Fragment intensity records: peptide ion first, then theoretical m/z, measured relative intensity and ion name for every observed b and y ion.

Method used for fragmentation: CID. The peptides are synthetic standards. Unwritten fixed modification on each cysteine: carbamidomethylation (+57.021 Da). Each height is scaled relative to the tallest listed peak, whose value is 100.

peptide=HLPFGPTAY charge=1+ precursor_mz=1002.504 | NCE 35
451.219 3 y4
495.271 2 b4
508.240 6 y5
552.293 3 b5
655.309 1 y6
750.393 2 b7
752.361 100 y7
821.430 19 b8
865.445 10 y8

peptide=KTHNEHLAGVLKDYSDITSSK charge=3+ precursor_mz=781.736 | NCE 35
234.145 2 y2
305.651 2 b5++
321.177 11 y3
367.209 4 b3
374.180 4 b6++
422.225 17 y4
430.722 9 b7++
466.241 7 b8++
481.252 4 b4
494.752 19 b9++
535.309 52 y5
544.286 35 b10++
572.280 20 y10++
600.828 28 b11++
610.294 6 b5
628.822 17 y11++
650.336 11 y6
664.875 22 b12++
678.356 6 y12++
706.867 20 y13++
722.389 28 b13++
737.368 20 y7
742.386 15 y14++
747.353 11 b6
798.928 7 y15++
803.920 7 b14++
847.436 11 b15++
860.437 15 b7
867.457 26 y16++
900.431 37 y8
904.950 61 b16++
931.474 19 b8
961.492 24 b17++
988.496 39 b9
1012.016 17 b18++
1015.458 100 y9
1055.532 13 b19++
1057.529 72 y19++
1087.564 26 b10
1099.048 30 b20++
1108.053 48 y20++
1143.553 43 y10
1200.648 17 b11
1256.637 22 y11
1412.727 6 y13
1483.764 4 y14

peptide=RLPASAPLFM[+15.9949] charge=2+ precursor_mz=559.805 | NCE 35
166.053 12 y1
263.161 2 b5++
270.192 6 b2
313.122 30 y2
347.206 2 b7++
403.748 1 b8++
426.206 2 y3
438.282 8 b4
477.282 15 b9++
523.258 100 y4
525.314 11 b5
594.296 11 y5
596.352 96 b6
681.328 9 y6
693.404 2 b7
806.488 40 b8
849.417 11 y8
953.557 41 b9

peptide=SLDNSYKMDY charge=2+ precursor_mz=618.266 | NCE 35
182.081 11 y1
201.123 15 b2
297.108 24 y2
316.150 12 b3
428.149 15 y3
430.193 9 b4
517.225 16 b5
518.208 22 y8++
527.729 100 b9++
556.244 28 y4
574.750 3 y9++
680.289 10 b6
719.307 44 y5
806.339 28 y6
808.384 19 b7
920.382 29 y7
939.424 43 b8
1035.409 76 y8
1054.451 81 b9

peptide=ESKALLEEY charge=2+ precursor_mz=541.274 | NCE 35
182.081 48 y1
217.082 7 b2
311.124 22 y2
345.177 6 b3
386.216 4 b7++
416.214 2 b4
433.237 24 y7++
440.166 47 y3
450.737 100 b8++
476.753 2 y8++
529.298 9 b5
553.250 17 y4
642.382 11 b6
666.334 7 y5
737.372 5 y6
771.425 60 b7
865.467 18 y7
900.467 41 b8

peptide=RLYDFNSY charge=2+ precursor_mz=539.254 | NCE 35
182.081 16 y1
269.113 15 y2
270.192 4 b2
383.156 4 y3
405.201 1 b6++
433.256 5 b3
448.717 28 b7++
530.225 100 y4
548.283 8 b4
645.251 3 y5
695.351 11 b5
809.394 27 b6
896.426 46 b7